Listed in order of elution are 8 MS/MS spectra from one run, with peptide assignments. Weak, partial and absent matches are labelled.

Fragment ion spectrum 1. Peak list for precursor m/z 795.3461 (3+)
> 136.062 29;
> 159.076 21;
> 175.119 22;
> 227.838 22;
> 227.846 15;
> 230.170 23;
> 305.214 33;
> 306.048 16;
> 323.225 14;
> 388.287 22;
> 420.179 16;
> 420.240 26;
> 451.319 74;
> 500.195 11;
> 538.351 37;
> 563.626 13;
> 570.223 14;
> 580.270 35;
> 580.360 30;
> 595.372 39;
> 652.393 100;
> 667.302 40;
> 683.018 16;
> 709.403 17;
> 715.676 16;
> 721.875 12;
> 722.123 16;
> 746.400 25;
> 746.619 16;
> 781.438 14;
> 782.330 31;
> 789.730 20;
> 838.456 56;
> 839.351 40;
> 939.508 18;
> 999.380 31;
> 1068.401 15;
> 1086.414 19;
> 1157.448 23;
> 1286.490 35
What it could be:
1) [+304.2071]-DC[+57.0215]SNGC[+57.0215]SAEC[+57.0215]TGEGGSK[+304.2071] (probable)
PTMs: a TMTpro tag on the N-terminus, carbamidomethylation on C2, carbamidomethylation on C6, carbamidomethylation on C10 and a TMTpro tag on K17 | Mass error: -7.2 ppm | Bonds covered: 10 of 16 | Protein: Branched-chain-amino-acid aminotransferase, cytosolic (BCAT1, P54687)
Annotation:
> 136.062 29 "?";
> 159.076 21 "int SA";
> 175.119 22 "?";
> 227.838 22 "?";
> 227.846 15 "?";
> 230.170 23 "?";
> 305.214 33 "cleaved tag";
> 306.048 16 "?";
> 323.225 14 "?";
> 388.287 22 "?";
> 420.179 16 "?";
> 420.240 26 "b1";
> 451.319 74 "y1";
> 500.195 11 "?";
> 538.351 37 "y2";
> 563.626 13 "?";
> 570.223 14 "?";
> 580.270 35 "b2";
> 580.360 30 "?";
> 595.372 39 "y3";
> 652.393 100 "y4";
> 667.302 40 "b3";
> 683.018 16 "?";
> 709.403 17 "?";
> 715.676 16 "?";
> 721.875 12 "?";
> 722.123 16 "?";
> 746.400 25 "?";
> 746.619 16 "?";
> 781.438 14 "y5";
> 782.330 31 "?";
> 789.730 20 "?";
> 838.456 56 "y6";
> 839.351 40 "?";
> 939.508 18 "y7";
> 999.380 31 "?";
> 1068.401 15 "b7-NH3";
> 1086.414 19 "?";
> 1157.448 23 "?";
> 1286.490 35 "?"

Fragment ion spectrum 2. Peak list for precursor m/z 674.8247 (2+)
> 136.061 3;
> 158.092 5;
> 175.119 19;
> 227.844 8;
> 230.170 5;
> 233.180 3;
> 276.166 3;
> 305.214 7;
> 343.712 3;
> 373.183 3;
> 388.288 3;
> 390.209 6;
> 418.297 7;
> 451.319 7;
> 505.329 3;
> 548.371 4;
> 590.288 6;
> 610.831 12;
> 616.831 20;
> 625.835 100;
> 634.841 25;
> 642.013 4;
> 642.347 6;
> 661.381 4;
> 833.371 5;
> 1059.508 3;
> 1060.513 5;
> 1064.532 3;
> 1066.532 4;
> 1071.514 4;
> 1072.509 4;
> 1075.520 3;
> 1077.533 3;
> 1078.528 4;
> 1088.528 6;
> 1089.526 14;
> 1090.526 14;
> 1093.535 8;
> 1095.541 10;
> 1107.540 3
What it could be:
1) [+304.2071]-ISSS[+79.9663]AENTR (possible)
2) [+304.2071]-ISS[+79.9663]SAENTR (possible)
The site of the modification is ambiguous.
Protein: Lamina-associated polypeptide 2, isoform alpha (TMPO, P42166)
Annotation, assuming the first:
> 136.061 3 "?";
> 158.092 5 "y1-NH3";
> 175.119 19 "y1";
> 227.844 8 "?";
> 230.170 5 "?";
> 233.180 3 "?";
> 276.166 3 "y2";
> 305.214 7 "cleaved tag";
> 343.712 3 "?";
> 373.183 3 "y3-NH3";
> 388.288 3 "?";
> 390.209 6 "y3";
> 418.297 7 "b1";
> 451.319 7 "?";
> 505.329 3 "b2";
> 548.371 4 "?";
> 590.288 6 "y5";
> 610.831 12 "?";
> 616.831 20 "?";
> 625.835 100 "parent-H3PO4(2+)";
> 634.841 25 "?";
> 642.013 4 "?";
> 642.347 6 "?";
> 661.381 4 "b4-H3PO4";
> 833.371 5 "y8-H3PO4";
> 1059.508 3 "?";
> 1060.513 5 "?";
> 1064.532 3 "?";
> 1066.532 4 "?";
> 1071.514 4 "?";
> 1072.509 4 "?";
> 1075.520 3 "?";
> 1077.533 3 "?";
> 1078.528 4 "?";
> 1088.528 6 "?";
> 1089.526 14 "?";
> 1090.526 14 "?";
> 1093.535 8 "?";
> 1095.541 10 "?";
> 1107.540 3 "?"

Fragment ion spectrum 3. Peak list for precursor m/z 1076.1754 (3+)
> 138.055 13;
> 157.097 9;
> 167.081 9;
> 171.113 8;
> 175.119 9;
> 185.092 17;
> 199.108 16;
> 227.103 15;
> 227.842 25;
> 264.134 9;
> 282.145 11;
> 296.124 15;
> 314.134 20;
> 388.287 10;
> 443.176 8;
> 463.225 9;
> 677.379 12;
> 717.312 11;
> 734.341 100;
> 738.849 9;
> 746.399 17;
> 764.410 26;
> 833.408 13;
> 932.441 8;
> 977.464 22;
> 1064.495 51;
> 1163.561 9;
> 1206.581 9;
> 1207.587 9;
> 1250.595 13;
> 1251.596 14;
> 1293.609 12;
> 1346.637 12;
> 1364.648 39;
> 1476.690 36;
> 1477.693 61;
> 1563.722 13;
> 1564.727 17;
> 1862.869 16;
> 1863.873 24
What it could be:
1) EDK[+304.2071]SPSEESAPTTSPESVSGSVPSSGSSGR (confident)
PTMs: a TMTpro tag on K3 | Mass error: -1.2 ppm | Bonds covered: 15 of 29 | Protein: UV excision repair protein RAD23 homolog A (RAD23A, P54725)
Annotation:
> 138.055 13 "?";
> 157.097 9 "int SP-CO";
> 167.081 9 "int SP-H2O";
> 171.113 8 "int PT-CO";
> 175.119 9 "y1";
> 185.092 17 "int SP";
> 199.108 16 "int PT";
> 227.103 15 "int PE";
> 227.842 25 "?";
> 264.134 9 "?";
> 282.145 11 "?";
> 296.124 15 "int PSE-H2O";
> 314.134 20 "int PSE";
> 388.287 10 "?";
> 443.176 8 "int PSEE";
> 463.225 9 "y5";
> 677.379 12 "b3";
> 717.312 11 "y8-NH3";
> 734.341 100 "y8";
> 738.849 9 "y16(2+)";
> 746.399 17 "b4-H2O";
> 764.410 26 "b4";
> 833.408 13 "y9";
> 932.441 8 "?";
> 977.464 22 "y11";
> 1064.495 51 "y12";
> 1163.561 9 "y13";
> 1206.581 9 "b8";
> 1207.587 9 "b8+i";
> 1250.595 13 "y14";
> 1251.596 14 "y14+i";
> 1293.609 12 "b9";
> 1346.637 12 "b10-H2O";
> 1364.648 39 "b10";
> 1476.690 36 "y16";
> 1477.693 61 "y16+i";
> 1563.722 13 "y17";
> 1564.727 17 "y17+i";
> 1862.869 16 "y20";
> 1863.873 24 "y20+i"

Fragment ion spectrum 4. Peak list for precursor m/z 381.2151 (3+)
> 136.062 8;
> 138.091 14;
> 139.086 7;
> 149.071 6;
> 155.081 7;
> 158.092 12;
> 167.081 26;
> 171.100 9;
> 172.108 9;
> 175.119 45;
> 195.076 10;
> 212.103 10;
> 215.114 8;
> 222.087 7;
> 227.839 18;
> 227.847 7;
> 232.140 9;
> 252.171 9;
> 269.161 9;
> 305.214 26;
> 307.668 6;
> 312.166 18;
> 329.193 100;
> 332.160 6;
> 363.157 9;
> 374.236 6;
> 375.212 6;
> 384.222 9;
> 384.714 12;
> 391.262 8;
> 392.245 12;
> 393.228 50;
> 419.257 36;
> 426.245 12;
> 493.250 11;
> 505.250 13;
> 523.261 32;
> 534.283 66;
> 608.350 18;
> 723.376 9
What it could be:
1) [+304.2071]-NDIS[-18.0106]PPGR (probable)
PTMs: a TMTpro tag on the N-terminus and dehydration on S4 | Mass error: +2.0 ppm | Bonds covered: 6 of 7 | Protein: DNA excision repair protein ERCC-6-like (ERCC6L, Q2NKX8)
Annotation:
> 136.062 8 "?";
> 138.091 14 "?";
> 139.086 7 "int S[-18.0106]P-CO";
> 149.071 6 "int S[-18.0106]P-H2O";
> 155.081 7 "int PG";
> 158.092 12 "y1-NH3";
> 167.081 26 "int S[-18.0106]P";
> 171.100 9 "?";
> 172.108 9 "?";
> 175.119 45 "y1";
> 195.076 10 "?";
> 212.103 10 "?";
> 215.114 8 "y2-NH3";
> 222.087 7 "?";
> 227.839 18 "?";
> 227.847 7 "?";
> 232.140 9 "y2";
> 252.171 9 "?";
> 269.161 9 "?";
> 305.214 26 "cleaved tag";
> 307.668 6 "?";
> 312.166 18 "y3-NH3";
> 329.193 100 "y3";
> 332.160 6 "?";
> 363.157 9 "?";
> 374.236 6 "?";
> 375.212 6 "parent-H2O(3+)";
> 384.222 9 "?";
> 384.714 12 "?";
> 391.262 8 "a1";
> 392.245 12 "?";
> 393.228 50 "?";
> 419.257 36 "b1";
> 426.245 12 "y4";
> 493.250 11 "?";
> 505.250 13 "?";
> 523.261 32 "?";
> 534.283 66 "b2";
> 608.350 18 "y6";
> 723.376 9 "y7"

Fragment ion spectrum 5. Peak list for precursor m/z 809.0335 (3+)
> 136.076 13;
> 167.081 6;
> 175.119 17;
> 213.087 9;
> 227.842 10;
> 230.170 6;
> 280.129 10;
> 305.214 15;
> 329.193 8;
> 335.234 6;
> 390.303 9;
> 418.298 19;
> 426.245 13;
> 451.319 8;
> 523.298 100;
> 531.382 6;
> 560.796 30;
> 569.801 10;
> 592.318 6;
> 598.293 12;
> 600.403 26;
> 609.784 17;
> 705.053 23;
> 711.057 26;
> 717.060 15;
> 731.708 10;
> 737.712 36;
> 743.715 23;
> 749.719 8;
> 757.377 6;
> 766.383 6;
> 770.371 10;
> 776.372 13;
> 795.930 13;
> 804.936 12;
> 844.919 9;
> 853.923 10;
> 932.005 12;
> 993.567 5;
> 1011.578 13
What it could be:
1) [+304.2071]-IIS[+79.9663]PGSST[+79.9663]PSSTRS[+79.9663]PPPGR (possible)
2) [+304.2071]-IIS[+79.9663]PGS[+79.9663]STPSSTRS[+79.9663]PPPGR (unlikely)
3) [+304.2071]-IIS[+79.9663]PGSS[+79.9663]TPSSTRS[+79.9663]PPPGR (unlikely)
The site of the modification is ambiguous.
Protein: Regulation of nuclear pre-mRNA domain-containing protein 2 (RPRD2, Q5VT52)
Annotation, assuming the first:
> 136.076 13 "?";
> 167.081 6 "?";
> 175.119 17 "y1";
> 213.087 9 "?";
> 227.842 10 "?";
> 230.170 6 "?";
> 280.129 10 "?";
> 305.214 15 "cleaved tag";
> 329.193 8 "y3";
> 335.234 6 "?";
> 390.303 9 "a1";
> 418.298 19 "b1";
> 426.245 13 "y4";
> 451.319 8 "?";
> 523.298 100 "y5";
> 531.382 6 "b2";
> 560.796 30 "y11-H3PO4(2+)";
> 569.801 10 "?";
> 592.318 6 "y6-H3PO4";
> 598.293 12 "?";
> 600.403 26 "b3-H3PO4";
> 609.784 17 "y11(2+)";
> 705.053 23 "?";
> 711.057 26 "?";
> 717.060 15 "?";
> 731.708 10 "?";
> 737.712 36 "?";
> 743.715 23 "?";
> 749.719 8 "?";
> 757.377 6 "?";
> 766.383 6 "?";
> 770.371 10 "?";
> 776.372 13 "parent-H3PO4(3+)";
> 795.930 13 "?";
> 804.936 12 "?";
> 844.919 9 "?";
> 853.923 10 "?";
> 932.005 12 "?";
> 993.567 5 "?";
> 1011.578 13 "?"

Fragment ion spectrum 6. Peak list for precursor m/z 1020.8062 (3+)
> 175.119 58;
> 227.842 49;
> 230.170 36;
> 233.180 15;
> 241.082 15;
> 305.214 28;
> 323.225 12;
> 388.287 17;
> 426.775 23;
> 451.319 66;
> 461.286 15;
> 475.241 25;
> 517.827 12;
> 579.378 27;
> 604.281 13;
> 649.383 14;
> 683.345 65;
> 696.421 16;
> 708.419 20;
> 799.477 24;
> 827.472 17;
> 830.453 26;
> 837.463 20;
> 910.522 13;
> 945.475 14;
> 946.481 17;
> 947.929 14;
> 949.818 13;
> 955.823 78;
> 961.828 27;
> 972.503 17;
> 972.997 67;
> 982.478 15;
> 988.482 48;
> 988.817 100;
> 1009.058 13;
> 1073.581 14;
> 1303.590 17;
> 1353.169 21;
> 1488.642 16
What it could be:
1) [+304.2071]-K[+304.2071]N[+0.9840]S[+79.9663]IT[+79.9663]EISDNEDDLLEYHR (likely)
Annotation:
> 175.119 58 "y1";
> 227.842 49 "?";
> 230.170 36 "?";
> 233.180 15 "?";
> 241.082 15 "?";
> 305.214 28 "cleaved tag";
> 323.225 12 "?";
> 388.287 17 "?";
> 426.775 23 "b2(2+)";
> 451.319 66 "?";
> 461.286 15 "b3-H3PO4(2+)";
> 475.241 25 "y3";
> 517.827 12 "b4-H3PO4(2+)";
> 579.378 27 "?";
> 604.281 13 "y4";
> 649.383 14 "?";
> 683.345 65 "?";
> 696.421 16 "?";
> 708.419 20 "?";
> 799.477 24 "?";
> 827.472 17 "?";
> 830.453 26 "y6";
> 837.463 20 "?";
> 910.522 13 "?";
> 945.475 14 "y7";
> 946.481 17 "?";
> 947.929 14 "?";
> 949.818 13 "?";
> 955.823 78 "?";
> 961.828 27 "?";
> 972.503 17 "?";
> 972.997 67 "?";
> 982.478 15 "?";
> 988.482 48 "?";
> 988.817 100 "?";
> 1009.058 13 "?";
> 1073.581 14 "?";
> 1303.590 17 "y10";
> 1353.169 21 "?";
> 1488.642 16 "?"

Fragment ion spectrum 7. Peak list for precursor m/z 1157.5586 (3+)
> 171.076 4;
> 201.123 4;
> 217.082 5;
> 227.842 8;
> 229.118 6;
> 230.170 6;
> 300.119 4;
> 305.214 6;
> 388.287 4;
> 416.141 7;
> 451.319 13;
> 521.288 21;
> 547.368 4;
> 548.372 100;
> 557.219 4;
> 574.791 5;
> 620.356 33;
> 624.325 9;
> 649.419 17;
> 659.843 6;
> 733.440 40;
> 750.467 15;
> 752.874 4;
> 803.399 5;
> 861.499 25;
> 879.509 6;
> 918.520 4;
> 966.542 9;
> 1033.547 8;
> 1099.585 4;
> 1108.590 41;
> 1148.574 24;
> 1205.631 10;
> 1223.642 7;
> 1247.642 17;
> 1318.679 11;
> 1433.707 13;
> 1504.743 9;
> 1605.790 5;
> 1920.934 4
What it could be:
1) [+304.2071]-TDVIQGDDVADATSEVEVSS[+79.9663]TSETTPK[+304.2071] picked at isotope +1 (possible)
2) [+304.2071]-TDVIQGDDVADATSEVEVS[+79.9663]STSETTPK[+304.2071] picked at isotope +1 (possible)
3) [+304.2071]-TDVIQGDDVADATSEVEVSST[+79.9663]SETTPK[+304.2071] picked at isotope +1 (unlikely)
The site of the modification is ambiguous.
Protein: E3 SUMO-protein ligase RanBP2 (RANBP2, P49792)
Annotation, assuming the first:
> 171.076 4 "?";
> 201.123 4 "int EV-CO";
> 217.082 5 "int SE";
> 227.842 8 "?";
> 229.118 6 "int EV";
> 230.170 6 "?";
> 300.119 4 "?";
> 305.214 6 "cleaved tag";
> 388.287 4 "?";
> 416.141 7 "int QGDD";
> 451.319 13 "y1";
> 521.288 21 "b2";
> 547.368 4 "?";
> 548.372 100 "y2";
> 557.219 4 "?";
> 574.791 5 "?";
> 620.356 33 "b3";
> 624.325 9 "?";
> 649.419 17 "y3";
> 659.843 6 "?";
> 733.440 40 "b4";
> 750.467 15 "y4";
> 752.874 4 "?";
> 803.399 5 "?";
> 861.499 25 "b5";
> 879.509 6 "y5";
> 918.520 4 "b6";
> 966.542 9 "y6";
> 1033.547 8 "b7";
> 1099.585 4 "?";
> 1108.590 41 "?";
> 1148.574 24 "b8";
> 1205.631 10 "?";
> 1223.642 7 "y9-H3PO4";
> 1247.642 17 "b9";
> 1318.679 11 "b10";
> 1433.707 13 "b11";
> 1504.743 9 "b12";
> 1605.790 5 "b13";
> 1920.934 4 "b16"

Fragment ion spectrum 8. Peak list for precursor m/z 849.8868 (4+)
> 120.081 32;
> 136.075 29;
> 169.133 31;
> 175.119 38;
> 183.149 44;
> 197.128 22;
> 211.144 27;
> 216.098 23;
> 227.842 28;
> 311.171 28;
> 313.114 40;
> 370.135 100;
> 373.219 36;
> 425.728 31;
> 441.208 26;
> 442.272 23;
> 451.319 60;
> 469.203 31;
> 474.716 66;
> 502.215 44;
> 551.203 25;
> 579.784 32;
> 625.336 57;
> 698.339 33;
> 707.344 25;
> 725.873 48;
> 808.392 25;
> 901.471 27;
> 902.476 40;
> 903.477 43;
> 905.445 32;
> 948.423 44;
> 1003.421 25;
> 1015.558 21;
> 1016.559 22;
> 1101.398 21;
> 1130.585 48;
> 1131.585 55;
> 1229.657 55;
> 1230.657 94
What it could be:
1) [+304.2071]-HGGS[+79.9663]PQPLATTPLSQEPVNPPS[+79.9663]EAS[+79.9663]PTR (probable)
PTMs: a TMTpro tag on the N-terminus, phosphorylation on S4, phosphorylation on S22 and phosphorylation on S25 | Mass error: +0.6 ppm | Bonds covered: 6 of 27 | Protein: Serine/arginine repetitive matrix protein 2 (SRRM2, Q9UQ35)
Annotation:
> 120.081 32 "?";
> 136.075 29 "?";
> 169.133 31 "?";
> 175.119 38 "y1";
> 183.149 44 "?";
> 197.128 22 "?";
> 211.144 27 "?";
> 216.098 23 "?";
> 227.842 28 "?";
> 311.171 28 "int PVN";
> 313.114 40 "?";
> 370.135 100 "?";
> 373.219 36 "y3";
> 425.728 31 "b6-H3PO4(2+)";
> 441.208 26 "?";
> 442.272 23 "b1";
> 451.319 60 "?";
> 469.203 31 "?";
> 474.716 66 "b6(2+)";
> 502.215 44 "y9-H3PO4(2+)";
> 551.203 25 "y9(2+)";
> 579.784 32 "b8(2+)";
> 625.336 57 "b4-H3PO4";
> 698.339 33 "?";
> 707.344 25 "b11-H2O(2+)";
> 725.873 48 "?";
> 808.392 25 "?";
> 901.471 27 "?";
> 902.476 40 "?";
> 903.477 43 "?";
> 905.445 32 "?";
> 948.423 44 "b6";
> 1003.421 25 "y9-H3PO4";
> 1015.558 21 "?";
> 1016.559 22 "?";
> 1101.398 21 "y9";
> 1130.585 48 "?";
> 1131.585 55 "?";
> 1229.657 55 "?";
> 1230.657 94 "?"

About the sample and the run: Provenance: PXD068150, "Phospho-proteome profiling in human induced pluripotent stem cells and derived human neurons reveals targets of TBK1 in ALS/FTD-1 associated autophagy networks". Species of origin: Homo sapiens. Digestion of the proteins employed trypsin. Dissociation method: HCD.